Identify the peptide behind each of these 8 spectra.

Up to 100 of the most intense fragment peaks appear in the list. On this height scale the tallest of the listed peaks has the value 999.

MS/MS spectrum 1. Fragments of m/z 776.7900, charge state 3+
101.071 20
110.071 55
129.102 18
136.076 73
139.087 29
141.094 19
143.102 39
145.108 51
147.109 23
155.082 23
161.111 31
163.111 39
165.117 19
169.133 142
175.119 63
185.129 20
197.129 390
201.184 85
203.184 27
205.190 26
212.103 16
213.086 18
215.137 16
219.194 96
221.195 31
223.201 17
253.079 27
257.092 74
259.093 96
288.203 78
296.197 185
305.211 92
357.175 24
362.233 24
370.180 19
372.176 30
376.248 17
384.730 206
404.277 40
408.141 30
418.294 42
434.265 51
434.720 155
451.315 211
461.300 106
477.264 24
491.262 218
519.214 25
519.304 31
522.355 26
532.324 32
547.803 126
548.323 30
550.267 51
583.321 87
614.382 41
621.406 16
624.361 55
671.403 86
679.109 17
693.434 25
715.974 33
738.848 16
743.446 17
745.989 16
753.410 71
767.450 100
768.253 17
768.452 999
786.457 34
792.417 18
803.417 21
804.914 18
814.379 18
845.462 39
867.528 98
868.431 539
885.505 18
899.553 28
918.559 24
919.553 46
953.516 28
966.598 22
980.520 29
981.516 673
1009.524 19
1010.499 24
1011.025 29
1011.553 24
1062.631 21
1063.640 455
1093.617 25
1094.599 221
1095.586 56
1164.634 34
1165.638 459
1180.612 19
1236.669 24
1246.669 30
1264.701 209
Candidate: (itraq8)-GVYEDLLAVPVVPGYK(itraq8) picked at isotope +1
How sure: high
Cleavages seen: 15 of 15
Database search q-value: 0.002
Protein match: proline--tRNA ligase (PTTT1_LOCUS33658, A0A8J9SD22)
Protein positions: 159-174
Protein's organism: Phaeodactylum tricornutum
Order not shown by the fragments: none
Fragment matches:
768.452	y_4
981.516	b_6
868.431	b_5
1165.638	b_8
1063.640	y_7
197.129	internal VP
1094.599	b_7
451.315	y_1
1264.701	b_9
384.730	y_4(2+)
296.197	internal VPV
169.133	internal VP-CO
461.300	b_2
867.528	y_5
305.211	cleaved tag
671.403	y_3
136.076	Imm-Y
753.410	b_4
624.361	b_3
434.265	y_5(2+)
614.382	y_2
532.324	y_7(2+)
408.141	internal YED
953.516	a_6
362.233	b_1
155.082	internal PG
966.598	y_6
185.129	internal LA

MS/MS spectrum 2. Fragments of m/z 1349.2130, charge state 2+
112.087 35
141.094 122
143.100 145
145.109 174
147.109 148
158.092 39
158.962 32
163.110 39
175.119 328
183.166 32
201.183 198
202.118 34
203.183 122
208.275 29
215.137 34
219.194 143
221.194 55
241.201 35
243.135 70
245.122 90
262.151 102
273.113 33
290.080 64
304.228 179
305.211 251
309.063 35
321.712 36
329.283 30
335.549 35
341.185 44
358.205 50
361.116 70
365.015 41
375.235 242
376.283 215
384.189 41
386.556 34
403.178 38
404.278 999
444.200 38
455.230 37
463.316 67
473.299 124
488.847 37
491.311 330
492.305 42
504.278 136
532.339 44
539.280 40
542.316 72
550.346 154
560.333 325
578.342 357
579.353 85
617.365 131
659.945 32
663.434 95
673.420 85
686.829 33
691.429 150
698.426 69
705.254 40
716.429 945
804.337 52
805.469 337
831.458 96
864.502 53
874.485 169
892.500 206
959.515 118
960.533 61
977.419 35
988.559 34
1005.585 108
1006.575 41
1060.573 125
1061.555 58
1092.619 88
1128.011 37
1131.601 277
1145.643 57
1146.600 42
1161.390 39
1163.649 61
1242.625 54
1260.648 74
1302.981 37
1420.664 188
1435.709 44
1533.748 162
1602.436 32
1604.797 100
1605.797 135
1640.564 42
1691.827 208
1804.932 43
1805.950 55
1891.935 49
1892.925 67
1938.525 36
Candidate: (itraq8)-VSSINSISALC(cam)EATGADVLEISR picked at isotope +1
How sure: high
Cleavages seen: 21 of 22
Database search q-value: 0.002
Protein match: UDP-glucose 6-dehydrogenase (PTTT1_LOCUS43523, A0A8J9SGH1)
Protein positions: 201-223
Protein's organism: Phaeodactylum tricornutum
Order not shown by the fragments: G15-A16
Fragment matches:
404.278	b_1
716.429	y_6
578.342	b_3
805.469	b_5
491.311	b_2
175.119	y_1
560.333	b_3-H2O
1131.601	y_11
305.211	cleaved tag
375.235	y_3
376.283	a_1
1691.827	y_16
892.500	b_6
1420.664	y_13
874.485	b_6-H2O
1533.748	y_14
550.346	a_3
691.429	b_4
504.278	y_4
1605.797	y_15 13C
617.365	y_5
1060.573	y_10
473.299	b_2-H2O
959.515	y_9
1005.585	b_7
262.151	y_2
1604.797	y_15
831.458	y_7
663.434	a_4
245.122	y_2-NH3
1092.619	b_8
673.420	b_4-H2O
1260.648	y_12
361.116	internal C(cam)EA
243.135	internal LE
698.426	y_6-H2O
1892.925	y_18 13C
463.316	a_2
290.080	internal C(cam)E
1163.649	b_9
1145.643	b_9-H2O
1805.950	y_17 13C
1242.625	y_12-H2O
358.205	y_3-NH3
1891.935	y_18
1804.932	y_17
158.092	y_1-NH3
112.087	Imm-R-NH3
988.559	b_7-NH3
215.137	internal LE-CO

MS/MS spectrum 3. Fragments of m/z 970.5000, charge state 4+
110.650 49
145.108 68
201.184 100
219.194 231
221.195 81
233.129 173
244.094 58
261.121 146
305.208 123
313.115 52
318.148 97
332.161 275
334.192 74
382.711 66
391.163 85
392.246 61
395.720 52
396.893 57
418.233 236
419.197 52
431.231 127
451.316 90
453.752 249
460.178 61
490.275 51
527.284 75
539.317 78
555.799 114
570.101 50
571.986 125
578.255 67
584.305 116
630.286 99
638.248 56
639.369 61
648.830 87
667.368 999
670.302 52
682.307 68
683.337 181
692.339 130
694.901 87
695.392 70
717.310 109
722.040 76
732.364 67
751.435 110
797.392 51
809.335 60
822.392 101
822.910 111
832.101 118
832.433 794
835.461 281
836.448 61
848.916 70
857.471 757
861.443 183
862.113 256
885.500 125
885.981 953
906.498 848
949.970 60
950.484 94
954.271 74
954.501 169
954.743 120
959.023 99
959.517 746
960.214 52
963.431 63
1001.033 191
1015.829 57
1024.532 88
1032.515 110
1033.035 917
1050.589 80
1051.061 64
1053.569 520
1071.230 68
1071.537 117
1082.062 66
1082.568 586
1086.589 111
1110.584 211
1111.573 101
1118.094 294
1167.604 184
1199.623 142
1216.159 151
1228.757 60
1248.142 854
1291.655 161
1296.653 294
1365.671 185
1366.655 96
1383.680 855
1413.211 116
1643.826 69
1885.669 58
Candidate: (itraq8)-SFQPAAFGGESPYAVM(ox)FGPDIC(cam)GSSNK(itraq8)K(itraq8) picked at isotope +1
How sure: high
Cleavages seen: 21 of 27
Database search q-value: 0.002
Protein match: Calreticulin (PHATRDRAFT_41172, B7GDH4)
Protein positions: 121-148
Protein's organism: Phaeodactylum tricornutum
Order not shown by the fragments: P4-A5, P19-D20, G23-K27
Fragment matches:
667.368	b_3
885.981	y_11(2+)
1033.035	y_13(2+)
1383.680	b_11
1248.142	y_17(2+)
906.498	b_6
832.433	y_17(3+)
857.471	y_10(2+)
959.517	y_12(2+)
1082.568	y_14(2+)
1053.569	b_7
1296.653	b_10
1118.094	y_15(2+)
835.461	b_5
332.161	internal PYA
1110.584	b_8
1001.033	y_13-CH4SO(2+)
1365.671	b_11-H2O
1167.604	b_9
861.443	y_18(3+)
233.129	internal PY-CO
1291.655	y_18(2+)
261.121	internal PY
1199.623	y_16(2+)
431.231	internal PYAV
571.986	y_10(3+)
1413.211	y_21(2+)
751.435	y_8(2+)
318.148	internal AVM(ox)
1366.655	b_11-NH3
451.316	y_1
1024.532	y_13-NH3(2+)
694.901	y_7(2+)
391.163	internal FGGE
539.317	b_2
722.040	y_14(3+)
1643.826	b_13
392.246	b_1
639.369	a_3
1228.757	y_6
244.094	internal GGE

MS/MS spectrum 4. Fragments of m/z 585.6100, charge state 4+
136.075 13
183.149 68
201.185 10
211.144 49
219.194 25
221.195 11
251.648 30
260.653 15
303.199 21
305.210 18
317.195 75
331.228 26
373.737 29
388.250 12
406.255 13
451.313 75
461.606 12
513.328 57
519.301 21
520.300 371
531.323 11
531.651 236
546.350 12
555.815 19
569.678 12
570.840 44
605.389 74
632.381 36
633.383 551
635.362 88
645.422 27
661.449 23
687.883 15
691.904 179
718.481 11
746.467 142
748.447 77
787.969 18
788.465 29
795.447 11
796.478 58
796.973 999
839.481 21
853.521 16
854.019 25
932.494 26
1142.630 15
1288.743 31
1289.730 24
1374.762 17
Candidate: (itraq8)-TNIIPIIEDARHPLK(itraq8) picked at isotope +1
How sure: high
Cleavages seen: 11 of 14
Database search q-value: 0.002
Protein match: rRNA 2'-O-methyltransferase fibrillarin (PHATRDRAFT_48920, B7G8V5)
Protein positions: 203-217
Protein's organism: Phaeodactylum tricornutum
Order not shown by the fragments: A10-H12, P13-L14
Fragment matches:
796.973	y_11(2+)
633.383	b_3
520.300	b_2
531.651	y_11(3+)
691.904	y_9(2+)
746.467	b_4
635.362	y_8(2+)
748.447	y_10(2+)
451.313	y_1
605.389	a_3
183.149	internal IP-CO
513.328	y_6(2+)
211.144	internal IP
570.840	y_7(2+)
788.465	y_11-NH3(2+)
331.228	y_3(2+)
854.019	y_12(2+) 13C
661.449	y_3
839.481	b_12(2+)
305.210	cleaved tag
787.969	y_11-H2O(2+)
853.521	y_12(2+)
406.255	b_1
461.606	y_9(3+)

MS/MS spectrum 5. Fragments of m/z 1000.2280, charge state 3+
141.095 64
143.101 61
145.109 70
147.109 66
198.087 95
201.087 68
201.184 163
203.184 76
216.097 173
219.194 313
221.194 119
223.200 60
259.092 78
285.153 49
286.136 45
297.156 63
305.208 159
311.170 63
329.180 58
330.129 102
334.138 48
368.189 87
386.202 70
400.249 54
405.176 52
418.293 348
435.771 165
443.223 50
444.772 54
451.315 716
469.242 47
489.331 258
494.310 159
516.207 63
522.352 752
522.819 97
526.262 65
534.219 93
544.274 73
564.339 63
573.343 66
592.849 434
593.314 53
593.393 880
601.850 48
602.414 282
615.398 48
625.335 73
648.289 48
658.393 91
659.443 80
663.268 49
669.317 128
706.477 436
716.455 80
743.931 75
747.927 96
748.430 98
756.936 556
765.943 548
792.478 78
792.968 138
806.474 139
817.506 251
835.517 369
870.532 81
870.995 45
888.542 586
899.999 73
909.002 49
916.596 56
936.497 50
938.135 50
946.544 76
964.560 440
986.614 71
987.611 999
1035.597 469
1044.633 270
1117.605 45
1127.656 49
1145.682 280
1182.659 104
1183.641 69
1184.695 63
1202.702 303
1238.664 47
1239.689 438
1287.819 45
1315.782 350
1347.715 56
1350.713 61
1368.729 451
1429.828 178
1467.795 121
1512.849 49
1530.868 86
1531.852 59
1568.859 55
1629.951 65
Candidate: (itraq8)-LALGGTAVGTGLNTVEGFAEEIAAK(itraq8) picked at isotope +1
How sure: high
Cleavages seen: 24 of 24
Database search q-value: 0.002
Protein match: fumarate hydratase (Fum, B7G0H8)
Protein positions: 217-241
Protein's organism: Phaeodactylum tricornutum
Order not shown by the fragments: none
Fragment matches:
987.611	b_8
593.393	y_3
522.352	y_2
451.315	y_1
888.542	b_7
1035.597	y_7
1368.729	y_10
964.560	y_6
1239.689	y_9
706.477	y_4
835.517	y_5
1315.782	b_12
418.293	b_1
1202.702	b_11
602.414	b_3
1145.682	b_10
1044.633	b_9
489.331	b_2
817.506	b_6
1429.828	b_13
216.097	internal NT
1467.795	y_11
1182.659	y_8
330.129	internal AEE
198.087	internal NT-H2O
1530.868	b_14
870.532	b_7-H2O
716.455	b_5
659.443	b_4
259.092	internal EE
946.544	y_6-H2O
386.202	internal TGLN
201.087	internal AE
1629.951	b_15
311.170	internal LNT-H2O
1184.695	b_11-H2O
1350.713	y_10-H2O
329.180	internal LNT
1568.859	y_12
405.176	internal EGFA
1512.849	b_14-H2O
285.153	internal GLN
1127.656	b_10-H2O
334.138	internal EGF

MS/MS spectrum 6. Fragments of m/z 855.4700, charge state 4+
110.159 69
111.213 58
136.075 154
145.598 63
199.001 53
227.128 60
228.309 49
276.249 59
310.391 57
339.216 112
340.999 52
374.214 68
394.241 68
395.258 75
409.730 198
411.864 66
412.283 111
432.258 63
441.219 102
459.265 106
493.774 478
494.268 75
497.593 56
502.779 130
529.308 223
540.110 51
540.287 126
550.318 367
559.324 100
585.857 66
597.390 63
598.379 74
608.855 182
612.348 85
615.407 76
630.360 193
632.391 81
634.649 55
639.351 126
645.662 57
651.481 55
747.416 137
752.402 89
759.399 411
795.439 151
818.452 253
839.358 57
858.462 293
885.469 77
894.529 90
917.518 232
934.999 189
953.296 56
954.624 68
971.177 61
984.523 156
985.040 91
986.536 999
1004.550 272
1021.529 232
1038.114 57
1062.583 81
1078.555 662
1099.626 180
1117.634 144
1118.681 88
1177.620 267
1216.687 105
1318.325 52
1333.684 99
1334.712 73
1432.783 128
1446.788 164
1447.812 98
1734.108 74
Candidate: (itraq8)-EVVDAVSIVETPPM(ox)VVVGVVGYVETPSGLR picked at isotope +1
How sure: high
Cleavages seen: 17 of 29
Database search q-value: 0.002
Protein match: 60S ribosomal protein L3 (PHATR_13361, B5Y405)
Protein positions: 70-99
Protein's organism: Phaeodactylum tricornutum
Order not shown by the fragments: E1-V3, E10-T11, P12-V16, V17-V19, S27-R30
Fragment matches:
986.536	y_19(2+)
1078.555	y_10
759.399	y_7
858.462	y_8
1004.550	b_7
1177.620	y_11
818.452	b_5
917.518	b_6
1021.529	y_9
529.308	y_5
630.360	y_6
1099.626	b_8-H2O
1446.788	b_11
136.075	Imm-Y
1117.634	b_8
747.416	b_4
1432.783	y_14
540.287	internal PPM(ox)VV
639.351	internal PPM(ox)VVV
1216.687	b_9
441.219	internal PPM(ox)V
612.348	y_6-H2O
632.391	b_3
432.258	y_4

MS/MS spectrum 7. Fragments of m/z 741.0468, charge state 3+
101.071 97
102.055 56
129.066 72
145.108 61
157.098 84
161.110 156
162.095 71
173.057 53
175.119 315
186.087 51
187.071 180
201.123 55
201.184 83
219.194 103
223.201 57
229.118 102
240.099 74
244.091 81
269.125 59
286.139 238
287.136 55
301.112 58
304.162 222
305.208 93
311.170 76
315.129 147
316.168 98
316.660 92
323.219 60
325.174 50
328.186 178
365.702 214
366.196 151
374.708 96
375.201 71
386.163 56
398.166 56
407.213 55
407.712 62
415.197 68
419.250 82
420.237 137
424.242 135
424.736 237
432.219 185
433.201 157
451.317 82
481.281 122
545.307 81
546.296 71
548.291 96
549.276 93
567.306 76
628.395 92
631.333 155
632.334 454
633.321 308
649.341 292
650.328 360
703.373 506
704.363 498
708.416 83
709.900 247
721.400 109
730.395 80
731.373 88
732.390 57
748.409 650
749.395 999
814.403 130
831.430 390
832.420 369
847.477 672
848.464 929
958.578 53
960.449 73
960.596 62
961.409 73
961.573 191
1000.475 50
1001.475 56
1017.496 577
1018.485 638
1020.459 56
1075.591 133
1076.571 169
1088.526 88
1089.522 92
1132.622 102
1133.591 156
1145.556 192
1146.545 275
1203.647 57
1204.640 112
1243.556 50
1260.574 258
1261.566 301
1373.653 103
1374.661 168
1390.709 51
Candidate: (itraq8)-N(deam)ETVVLDGAGEQASIQER
How sure: fairly high
Cleavages seen: 16 of 17
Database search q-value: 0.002
Protein match: Mitochondria-targeted chaperonin (CPN60_1, B7FQ72)
Protein positions: 352-369
Protein's organism: Phaeodactylum tricornutum
Order not shown by the fragments: G10-E11
Fragment matches:
749.395	b_4
848.464	b_5
1017.496	y_9
703.373	y_6
632.334	y_5
831.430	y_7
650.328	b_3
175.119	y_1
1260.574	y_12
286.139	internal LDG
304.162	y_2
1145.556	y_11
432.219	y_3
328.186	internal VLD
1076.571	b_7
1374.661	y_13 13C
1133.591	b_8
315.129	internal GEQ
420.237	b_1
814.403	y_7-NH3
1204.640	b_9
721.400	a_4
1373.653	y_13
101.071	Imm-Q
549.276	b_2
1089.522	y_10 13C
1088.526	y_10
244.091	internal DGA
545.307	y_4
415.197	y_3-NH3
407.712	y_7-NH3(2+)
301.112	internal DGAG
1001.475	y_9-NH3 13C
386.163	internal AGEQ
102.055	Imm-E
287.136	y_2-NH3
407.213	y_7-H2O(2+)
1390.709	b_11
186.087	internal GAG
1243.556	y_12-NH3
1000.475	y_9-NH3

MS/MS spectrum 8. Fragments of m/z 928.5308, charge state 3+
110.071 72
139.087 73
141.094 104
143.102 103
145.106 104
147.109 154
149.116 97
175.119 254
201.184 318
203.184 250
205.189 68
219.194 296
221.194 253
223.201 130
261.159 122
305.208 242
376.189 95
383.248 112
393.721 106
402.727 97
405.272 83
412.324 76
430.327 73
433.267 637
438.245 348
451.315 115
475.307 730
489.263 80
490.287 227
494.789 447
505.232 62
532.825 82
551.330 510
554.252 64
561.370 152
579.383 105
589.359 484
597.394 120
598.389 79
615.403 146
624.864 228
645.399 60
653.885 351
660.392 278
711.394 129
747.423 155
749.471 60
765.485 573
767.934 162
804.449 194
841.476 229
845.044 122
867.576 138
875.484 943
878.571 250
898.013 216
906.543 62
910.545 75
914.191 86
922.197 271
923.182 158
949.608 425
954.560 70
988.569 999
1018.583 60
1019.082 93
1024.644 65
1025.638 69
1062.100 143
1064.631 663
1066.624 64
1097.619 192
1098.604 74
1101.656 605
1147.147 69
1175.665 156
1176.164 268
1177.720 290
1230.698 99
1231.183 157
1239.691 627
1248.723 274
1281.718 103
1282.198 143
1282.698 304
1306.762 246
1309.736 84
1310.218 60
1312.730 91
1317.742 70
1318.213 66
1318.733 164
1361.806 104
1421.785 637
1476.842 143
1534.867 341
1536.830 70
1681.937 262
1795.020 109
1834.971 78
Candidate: (itraq8)-QGVASGAILFIDEIDAIGTK(itraq8)R picked at isotope +1
How sure: high
Cleavages seen: 18 of 20
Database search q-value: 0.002
Protein match: AAA+ ATPase domain-containing protein (PHATRDRAFT_9090, B7FRC7)
Protein positions: 267-287
Protein's organism: Phaeodactylum tricornutum
Order not shown by the fragments: G18-K20
Fragment matches:
988.569	b_8
875.484	b_7
475.307	y_6(2+)
1064.631	y_7
433.267	b_1
1421.785	y_10
1101.656	b_9
765.485	y_4
589.359	b_3
949.608	y_6
653.885	y_9(2+)
1534.867	y_11
1177.720	y_8
660.392	b_4
1248.723	b_10
922.197	parent-H2O(3+)
1176.164	y_20(2+) 13C
1681.937	y_12
175.119	y_1
878.571	y_5
1306.762	y_9
841.476	y_12(2+)
490.287	b_2
898.013	y_13(2+)
804.449	b_6
1097.619	y_18(2+)
767.934	y_11(2+)
1175.665	y_20(2+)
747.423	b_5
561.370	a_3
1062.100	y_17(2+)
1476.842	b_12
711.394	y_10(2+)
261.159	internal LF
383.248	y_4(2+)
1795.020	y_13
1361.806	b_11
1230.698	b_10-H2O
1019.082	y_16(2+) 13C
405.272	a_1
532.825	y_7(2+)
954.560	y_14(2+)
1147.147	y_19(2+)
1018.583	y_16(2+)

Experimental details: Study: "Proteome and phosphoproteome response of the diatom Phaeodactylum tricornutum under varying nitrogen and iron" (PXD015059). The sample was taken from Phaeodactylum tricornutum. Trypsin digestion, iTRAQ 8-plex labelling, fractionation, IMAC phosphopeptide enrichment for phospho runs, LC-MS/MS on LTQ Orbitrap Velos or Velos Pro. Recorded for this sample: material: cells. Digestion protease: trypsin. MS instrument: LTQ Orbitrap Velos.